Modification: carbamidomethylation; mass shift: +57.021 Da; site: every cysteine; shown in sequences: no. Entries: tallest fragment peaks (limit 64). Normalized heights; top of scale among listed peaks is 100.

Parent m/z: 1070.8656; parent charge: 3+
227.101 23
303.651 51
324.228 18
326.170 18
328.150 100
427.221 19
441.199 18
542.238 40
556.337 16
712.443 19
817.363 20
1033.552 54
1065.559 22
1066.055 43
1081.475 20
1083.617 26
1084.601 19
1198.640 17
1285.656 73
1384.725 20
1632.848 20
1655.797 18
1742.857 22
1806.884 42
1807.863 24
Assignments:
m/z 556.34: y5+
m/z 712.44: y6+ +R
m/z 1083.62: y9+ +ELE
m/z 1198.64: y10+ +D
m/z 1285.66: y11+ +S
m/z 1384.73: y12+ +V
m/z 1632.85: y14+ +TM(+15.99)
m/z 1806.88: y16+ +SS
m/z 1065.56: y19++ +PLL
m/z 328.15: b3+ +TPE
m/z 427.22: b4+ +V
m/z 542.24: b5+ +D
m/z 817.36: b7+ +QF
m/z 1081.48: b9+ +YT
m/z 1033.55: y19-CH4SO++
m/z 227.10: int(PE)
m/z 324.23: int(PLL)
m/z 326.17: int(PEV)
m/z 441.20: int(PEVD)
m/z 1066.06: y19++ isotope
ID: TPEVDQFYTPLLSSTM(+15.99)VSDELERPNVVK (0.90)
Modifications: oxidation on M16
Elemental formula: C141H224N34O49S
Mass error: -1.6 ppm
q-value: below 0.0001
Protein match: Levansucrase (ftf, P11701)
Protein positions: 478-505
Residues the ladder does not order: T1-E3, Q6-F7, Y8-T9, P10-L12, T15-M16, E20-E22, P24-K28

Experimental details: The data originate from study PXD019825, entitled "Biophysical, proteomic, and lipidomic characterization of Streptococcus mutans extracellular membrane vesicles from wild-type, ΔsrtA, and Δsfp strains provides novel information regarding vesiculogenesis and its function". organism=Streptococcus mutans serotype C. The sample: material: cytoplasmic membrane; medium: Terleckyj defined medium; genotype: sfp deletion. The proteins had been digested by trypsin. These spectra were measured on Q Exactive HF.